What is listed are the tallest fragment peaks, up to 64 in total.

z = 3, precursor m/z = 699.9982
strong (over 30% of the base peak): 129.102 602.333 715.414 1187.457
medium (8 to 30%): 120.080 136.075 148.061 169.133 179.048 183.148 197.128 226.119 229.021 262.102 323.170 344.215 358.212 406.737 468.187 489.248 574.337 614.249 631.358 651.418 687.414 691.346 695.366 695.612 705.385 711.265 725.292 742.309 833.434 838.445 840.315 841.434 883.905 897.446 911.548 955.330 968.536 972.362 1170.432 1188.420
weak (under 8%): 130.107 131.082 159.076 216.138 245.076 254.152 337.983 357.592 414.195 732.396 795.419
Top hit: KNVM(+15.99)LLPVGSADDGAHSQNE
Estimated probability: 99%
Elemental formula: C86H140N26O33S | Precursor mass error: -3.3 ppm | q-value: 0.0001 | Protein match: Cytosolic non-specific dipeptidase (CNDP2, Q96KP4) | Protein positions: 430-449 | Observed mass: 2096.973 Da
Ions assigned:
internal SA-CO 131.082
y1 148.061
internal SA 159.076
internal PV-CO 169.133
internal PV 197.128
b2-NH3 226.119
y2-NH3 245.076
y2 262.102
b6++ 358.212
b7++ 406.737
b4 489.248
a5 574.337
b5 602.333
y5 614.249
b6-CH4SO 651.418
b6 715.414
y7-NH3 725.292
y7 742.309
y8-NH3 840.315
b8 911.548
y9-NH3 955.330
y9 972.362
y12-NH3 1170.432
y12 1187.457

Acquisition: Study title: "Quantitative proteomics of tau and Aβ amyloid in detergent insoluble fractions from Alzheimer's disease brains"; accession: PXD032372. Species of origin: Homo sapiens. Conditions of this sample: material: frontal cortex; clinical group: Alzheimer's disease. Enzyme used for proteolysis: Lys-N. The measurements used Orbitrap Eclipse as the mass spectrometer and HCD for fragmentation.